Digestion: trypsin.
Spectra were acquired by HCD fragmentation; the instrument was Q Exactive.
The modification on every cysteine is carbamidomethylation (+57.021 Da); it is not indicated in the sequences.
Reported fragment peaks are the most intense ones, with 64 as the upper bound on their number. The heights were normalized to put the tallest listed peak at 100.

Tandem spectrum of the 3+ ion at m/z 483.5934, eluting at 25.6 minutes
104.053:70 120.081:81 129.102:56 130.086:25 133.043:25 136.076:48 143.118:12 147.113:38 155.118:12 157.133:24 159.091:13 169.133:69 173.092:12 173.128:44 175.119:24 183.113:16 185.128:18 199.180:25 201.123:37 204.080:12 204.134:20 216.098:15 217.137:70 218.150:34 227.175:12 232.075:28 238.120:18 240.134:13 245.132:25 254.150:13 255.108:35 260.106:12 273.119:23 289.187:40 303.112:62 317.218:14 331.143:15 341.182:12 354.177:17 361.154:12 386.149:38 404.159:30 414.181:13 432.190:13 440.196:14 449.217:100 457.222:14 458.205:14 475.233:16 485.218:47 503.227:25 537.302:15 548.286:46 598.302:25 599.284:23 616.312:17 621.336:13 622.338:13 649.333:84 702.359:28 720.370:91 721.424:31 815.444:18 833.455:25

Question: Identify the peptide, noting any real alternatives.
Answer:
- MGNTVLLATVCAAK	99%

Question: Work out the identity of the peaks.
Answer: {"104.05": "M immonium", "129.10": "y1-H2O", "130.09": "y1-NH3", "133.04": "C(cam) immonium", "147.11": "y1", "157.13": "internal-LA-CO", "173.09": "internal-AT", "185.13": "internal-LA", "199.18": "internal-LL-CO", "201.12": "y2-NH3", "204.08": "internal-CA-CO", "216.10": "internal-NT", "218.15": "y2", "227.18": "internal-LL", "232.08": "internal-CA", "255.11": "internal-GNT-H2O", "260.11": "internal-VC", "273.12": "internal-GNT", "289.19": "y3", "303.11": "b3", "331.14": "internal-VCA", "361.15": "internal-TVC", "386.15": "b4-H2O", "404.16": "b4", "432.19": "y4-NH3", "449.22": "y4", "475.23": "a5", "485.22": "b5-H2O", "503.23": "b5", "548.29": "y5", "598.30": "b6-H2O", "599.28": "b6-NH3", "616.31": "b6", "622.34": "y12-NH3^2", "649.33": "y6", "702.36": "y7-H2O", "720.37": "y7", "815.44": "y8-H2O", "833.46": "y8"}

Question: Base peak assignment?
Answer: The annotation at m/z 449.217 is y4, which stands for the last 4 residues (CAAK), charge 1+.

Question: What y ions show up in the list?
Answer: y1, y2, y3, y4, y5, y6, y7 and y8.

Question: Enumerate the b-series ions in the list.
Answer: b3, b4, b5 and b6.